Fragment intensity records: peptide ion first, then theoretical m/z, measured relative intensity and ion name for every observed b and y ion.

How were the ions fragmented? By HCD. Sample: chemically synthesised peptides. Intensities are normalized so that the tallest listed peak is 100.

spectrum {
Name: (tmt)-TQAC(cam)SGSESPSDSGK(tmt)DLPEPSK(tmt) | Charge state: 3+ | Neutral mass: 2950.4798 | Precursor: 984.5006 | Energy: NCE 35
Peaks
moz = 331.218 rel_int = 18 label = b1+
moz = 376.276 rel_int = 21 label = y1+
moz = 459.276 rel_int = 22 label = b2+
moz = 463.308 rel_int = 7 label = y2+
moz = 530.314 rel_int = 16 label = b3+
moz = 560.361 rel_int = 100 label = y3+
moz = 686.416 rel_int = 5 label = y8++
moz = 689.403 rel_int = 7 label = y4+
moz = 690.344 rel_int = 15 label = b4+
moz = 714.927 rel_int = 10 label = y9++
moz = 758.443 rel_int = 58 label = y10++
moz = 777.376 rel_int = 12 label = b5+
moz = 786.456 rel_int = 77 label = y5+
moz = 815.956 rel_int = 4 label = y11++
moz = 834.398 rel_int = 8 label = b6+
moz = 859.472 rel_int = 1 label = y12++
moz = 899.540 rel_int = 48 label = y6+
moz = 907.999 rel_int = 23 label = y13++
moz = 921.430 rel_int = 11 label = b7+
moz = 951.515 rel_int = 17 label = y14++
moz = 969.467 rel_int = 13 label = b15++
moz = 1014.567 rel_int = 10 label = y7+
moz = 1016.036 rel_int = 3 label = y15++
moz = 1026.981 rel_int = 97 label = b16++
moz = 1050.472 rel_int = 25 label = b8+
moz = 1059.552 rel_int = 3 label = y16++
moz = 1083.523 rel_int = 28 label = b17++
moz = 1088.063 rel_int = 7 label = y17++
moz = 1131.579 rel_int = 11 label = y18++
moz = 1132.049 rel_int = 10 label = b18++
moz = 1137.504 rel_int = 24 label = b9+
moz = 1196.571 rel_int = 26 label = b19++
moz = 1211.594 rel_int = 9 label = y19++
moz = 1247.113 rel_int = 8 label = y20++
moz = 1288.613 rel_int = 2 label = b21++
moz = 1311.142 rel_int = 4 label = y21++
moz = 1321.589 rel_int = 2 label = b11+
moz = 1428.846 rel_int = 2 label = y9+
moz = 1436.616 rel_int = 28 label = b12+
moz = 1515.878 rel_int = 3 label = y10+
moz = 1523.648 rel_int = 4 label = b13+
}

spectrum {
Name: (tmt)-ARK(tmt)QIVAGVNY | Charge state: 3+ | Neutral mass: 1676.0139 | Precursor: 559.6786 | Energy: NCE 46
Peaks
moz = 182.081 rel_int = 32 label = y1+
moz = 296.124 rel_int = 7 label = y2+
moz = 301.207 rel_int = 5 label = b1+
moz = 407.787 rel_int = 11 label = b3++
moz = 457.308 rel_int = 7 label = b2+
moz = 471.816 rel_int = 37 label = b4++
moz = 528.358 rel_int = 66 label = b5++
moz = 577.892 rel_int = 75 label = b6++
moz = 613.411 rel_int = 76 label = b7++
moz = 641.922 rel_int = 100 label = b8++
moz = 691.456 rel_int = 6 label = b9++
moz = 748.477 rel_int = 5 label = b10++
moz = 1055.709 rel_int = 2 label = b5+
moz = 1282.836 rel_int = 3 label = b8+
}

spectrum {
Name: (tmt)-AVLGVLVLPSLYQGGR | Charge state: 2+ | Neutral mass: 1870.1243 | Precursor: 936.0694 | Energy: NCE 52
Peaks
moz = 175.119 rel_int = 13 label = y1+
moz = 232.140 rel_int = 2 label = y2+
moz = 289.162 rel_int = 5 label = y3+
moz = 301.207 rel_int = 100 label = b1+
moz = 400.276 rel_int = 47 label = b2+
moz = 417.220 rel_int = 4 label = y4+
moz = 513.360 rel_int = 22 label = b3+
moz = 570.381 rel_int = 52 label = b4+
moz = 580.284 rel_int = 3 label = y5+
moz = 669.450 rel_int = 30 label = b5+
moz = 693.368 rel_int = 1 label = y6+
moz = 782.534 rel_int = 13 label = b6+
moz = 877.453 rel_int = 3 label = y8+
moz = 881.602 rel_int = 3 label = b7+
}

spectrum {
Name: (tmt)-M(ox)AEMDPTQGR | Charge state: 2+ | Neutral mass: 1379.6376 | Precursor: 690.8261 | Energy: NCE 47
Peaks
moz = 175.119 rel_int = 14 label = y1+
moz = 232.140 rel_int = 5 label = y2+
moz = 360.199 rel_int = 4 label = y3+
moz = 377.206 rel_int = 2 label = b1+
moz = 461.247 rel_int = 2 label = y4+
moz = 558.299 rel_int = 100 label = y5+
moz = 577.285 rel_int = 2 label = b3+
moz = 673.326 rel_int = 4 label = y6+
moz = 804.367 rel_int = 2 label = y7+
moz = 823.353 rel_int = 2 label = b5+
moz = 1004.447 rel_int = 3 label = y9+
}

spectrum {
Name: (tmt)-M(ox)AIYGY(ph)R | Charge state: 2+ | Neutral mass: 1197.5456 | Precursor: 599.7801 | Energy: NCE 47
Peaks
moz = 175.119 rel_int = 100 label = y1+
moz = 377.206 rel_int = 14 label = b1+
moz = 418.149 rel_int = 10 label = y2+
moz = 448.243 rel_int = 13 label = b2+
moz = 475.170 rel_int = 23 label = y3+
moz = 561.327 rel_int = 5 label = b3+
moz = 638.233 rel_int = 25 label = y4+
moz = 751.317 rel_int = 15 label = y5+
moz = 822.355 rel_int = 35 label = y6+
}

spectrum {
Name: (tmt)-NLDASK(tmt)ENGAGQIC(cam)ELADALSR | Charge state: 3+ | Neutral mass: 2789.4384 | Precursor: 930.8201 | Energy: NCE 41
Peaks
moz = 175.119 rel_int = 36 label = y1+
moz = 262.151 rel_int = 10 label = y2+
moz = 344.213 rel_int = 41 label = b1+
moz = 375.235 rel_int = 6 label = y3+
moz = 446.272 rel_int = 100 label = y4+
moz = 457.297 rel_int = 11 label = b2+
moz = 544.329 rel_int = 5 label = b6++
moz = 561.299 rel_int = 7 label = y5+
moz = 572.324 rel_int = 54 label = b3+
moz = 608.851 rel_int = 8 label = b7++
moz = 632.336 rel_int = 10 label = y6+
moz = 643.361 rel_int = 10 label = b4+
moz = 665.872 rel_int = 12 label = b8++
moz = 694.383 rel_int = 13 label = b9++
moz = 729.901 rel_int = 9 label = b10++
moz = 730.393 rel_int = 13 label = b5+
moz = 745.420 rel_int = 15 label = y7+
moz = 758.412 rel_int = 11 label = b11++
moz = 822.441 rel_int = 26 label = b12++
moz = 874.463 rel_int = 6 label = y8+
moz = 878.983 rel_int = 6 label = b13++
moz = 958.999 rel_int = 3 label = b14++
moz = 1023.520 rel_int = 5 label = b15++
moz = 1034.494 rel_int = 11 label = y9+
moz = 1074.549 rel_int = 2 label = y18++
moz = 1110.068 rel_int = 4 label = y19++
moz = 1147.578 rel_int = 6 label = y10+
moz = 1332.658 rel_int = 5 label = y12+
moz = 1403.695 rel_int = 2 label = y13+
moz = 1460.716 rel_int = 5 label = y14+
moz = 1574.759 rel_int = 3 label = y15+
}

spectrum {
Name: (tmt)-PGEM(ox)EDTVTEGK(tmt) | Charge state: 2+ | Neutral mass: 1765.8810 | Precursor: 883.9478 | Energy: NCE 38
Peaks
moz = 327.223 rel_int = 2 label = b1+
moz = 376.276 rel_int = 29 label = y1+
moz = 384.244 rel_int = 17 label = b2+
moz = 433.297 rel_int = 100 label = y2+
moz = 513.287 rel_int = 66 label = b3+
moz = 562.340 rel_int = 31 label = y3+
moz = 660.322 rel_int = 2 label = b4+
moz = 663.387 rel_int = 55 label = y4+
moz = 762.456 rel_int = 26 label = y5+
moz = 863.504 rel_int = 66 label = y6+
moz = 904.392 rel_int = 14 label = b6+
moz = 978.531 rel_int = 18 label = y7+
moz = 1005.440 rel_int = 3 label = b7+
moz = 1107.573 rel_int = 14 label = y8+
moz = 1334.598 rel_int = 2 label = b10+
moz = 1391.620 rel_int = 3 label = b11+
}

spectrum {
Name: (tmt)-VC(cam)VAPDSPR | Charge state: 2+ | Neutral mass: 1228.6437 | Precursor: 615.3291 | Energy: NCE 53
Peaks
moz = 175.119 rel_int = 100 label = y1+
moz = 272.172 rel_int = 36 label = y2+
moz = 329.239 rel_int = 70 label = b1+
moz = 359.204 rel_int = 71 label = y3+
moz = 474.231 rel_int = 2 label = y4+
moz = 489.269 rel_int = 95 label = b2+
moz = 571.283 rel_int = 5 label = y5+
moz = 588.338 rel_int = 26 label = b3+
moz = 642.321 rel_int = 3 label = y6+
moz = 659.375 rel_int = 11 label = b4+
moz = 741.389 rel_int = 1 label = y7+
moz = 871.455 rel_int = 2 label = b6+
moz = 901.420 rel_int = 1 label = y8+
}

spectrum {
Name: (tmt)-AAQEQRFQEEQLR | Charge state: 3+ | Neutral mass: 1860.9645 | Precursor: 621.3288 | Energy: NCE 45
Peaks
moz = 175.119 rel_int = 100 label = y1+
moz = 288.203 rel_int = 11 label = y2+
moz = 301.207 rel_int = 31 label = b1+
moz = 372.244 rel_int = 47 label = b2+
moz = 416.262 rel_int = 14 label = y3+
moz = 457.256 rel_int = 11 label = b6++
moz = 500.303 rel_int = 42 label = b3+
moz = 530.790 rel_int = 3 label = b7++
moz = 545.304 rel_int = 17 label = y4+
moz = 594.820 rel_int = 8 label = b8++
moz = 617.320 rel_int = 7 label = y9++
moz = 629.346 rel_int = 26 label = b4+
moz = 659.341 rel_int = 13 label = b9++
moz = 674.347 rel_int = 15 label = y5+
moz = 723.862 rel_int = 10 label = b10++
moz = 757.404 rel_int = 8 label = b5+
moz = 781.390 rel_int = 3 label = y12++
moz = 787.892 rel_int = 3 label = b11++
moz = 802.405 rel_int = 18 label = y6+
moz = 844.434 rel_int = 4 label = b12++
moz = 949.474 rel_int = 26 label = y7+
}

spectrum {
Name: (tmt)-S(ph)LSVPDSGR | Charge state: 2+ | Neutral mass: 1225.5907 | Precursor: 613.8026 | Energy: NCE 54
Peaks
moz = 175.119 rel_int = 69 label = y1+
moz = 232.140 rel_int = 10 label = y2+
moz = 319.172 rel_int = 100 label = y3+
moz = 397.169 rel_int = 7 label = b1+
moz = 434.199 rel_int = 3 label = y4+
moz = 531.252 rel_int = 9 label = y5+
moz = 630.321 rel_int = 1 label = y6+
moz = 717.353 rel_int = 2 label = y7+
}

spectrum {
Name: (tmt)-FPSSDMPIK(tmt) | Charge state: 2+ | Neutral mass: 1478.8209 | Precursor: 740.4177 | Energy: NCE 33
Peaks
moz = 376.276 rel_int = 42 label = y1+
moz = 377.239 rel_int = 100 label = b1+
moz = 474.291 rel_int = 3 label = b2+
moz = 489.360 rel_int = 3 label = y2+
moz = 552.302 rel_int = 10 label = y8++
moz = 561.323 rel_int = 3 label = b3+
moz = 586.413 rel_int = 42 label = y3+
moz = 648.355 rel_int = 3 label = b4+
moz = 717.453 rel_int = 54 label = y4+
moz = 763.382 rel_int = 49 label = b5+
moz = 832.480 rel_int = 5 label = y5+
moz = 894.423 rel_int = 15 label = b6+
moz = 919.512 rel_int = 4 label = y6+
moz = 991.476 rel_int = 1 label = b7+
moz = 1006.544 rel_int = 5 label = y7+
moz = 1103.597 rel_int = 67 label = y8+
}